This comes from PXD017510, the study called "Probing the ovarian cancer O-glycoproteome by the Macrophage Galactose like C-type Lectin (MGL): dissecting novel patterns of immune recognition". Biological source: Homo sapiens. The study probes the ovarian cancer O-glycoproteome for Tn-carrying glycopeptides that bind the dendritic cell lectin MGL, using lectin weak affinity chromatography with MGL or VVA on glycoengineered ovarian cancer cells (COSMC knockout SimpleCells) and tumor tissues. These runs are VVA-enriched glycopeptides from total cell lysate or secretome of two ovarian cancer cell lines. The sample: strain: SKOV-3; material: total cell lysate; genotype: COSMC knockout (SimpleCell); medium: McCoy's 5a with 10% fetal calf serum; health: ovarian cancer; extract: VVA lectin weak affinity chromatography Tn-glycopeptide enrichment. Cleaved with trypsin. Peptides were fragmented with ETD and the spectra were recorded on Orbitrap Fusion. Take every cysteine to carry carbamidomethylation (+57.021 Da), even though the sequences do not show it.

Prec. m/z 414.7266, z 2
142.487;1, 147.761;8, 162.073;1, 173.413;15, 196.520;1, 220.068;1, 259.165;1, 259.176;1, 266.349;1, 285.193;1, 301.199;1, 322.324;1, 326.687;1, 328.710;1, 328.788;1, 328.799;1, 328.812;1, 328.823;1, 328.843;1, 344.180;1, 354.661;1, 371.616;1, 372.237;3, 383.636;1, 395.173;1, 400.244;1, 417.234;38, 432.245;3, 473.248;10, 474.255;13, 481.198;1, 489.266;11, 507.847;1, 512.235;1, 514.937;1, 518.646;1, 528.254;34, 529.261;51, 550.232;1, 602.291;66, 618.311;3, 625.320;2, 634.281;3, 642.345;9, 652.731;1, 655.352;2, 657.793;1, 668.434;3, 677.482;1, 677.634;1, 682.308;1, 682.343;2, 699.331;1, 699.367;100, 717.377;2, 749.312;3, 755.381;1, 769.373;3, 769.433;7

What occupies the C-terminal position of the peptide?
Lysine (K)

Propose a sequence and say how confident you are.
LPEGDLGK (0.99)

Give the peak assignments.
301.199 -> z3 | 417.234 -> z4+H | 432.245 -> y4 | 473.248 -> z5 | 474.255 -> z5+H | 489.266 -> y5 | 528.254 -> c5-H | 529.261 -> c5 | 602.291 -> z6 | 618.311 -> y6 | 642.345 -> c6 | 699.367 -> c7

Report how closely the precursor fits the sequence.
The theoretical value, m/z 414.7267, yields a relative error of -0.3 ppm.

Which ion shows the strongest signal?
The ion c7 gives the peak at m/z 699.367; it corresponds to the first 7 residues (LPEGDLG), charge 1+.

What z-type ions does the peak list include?
z3, z5 and z6.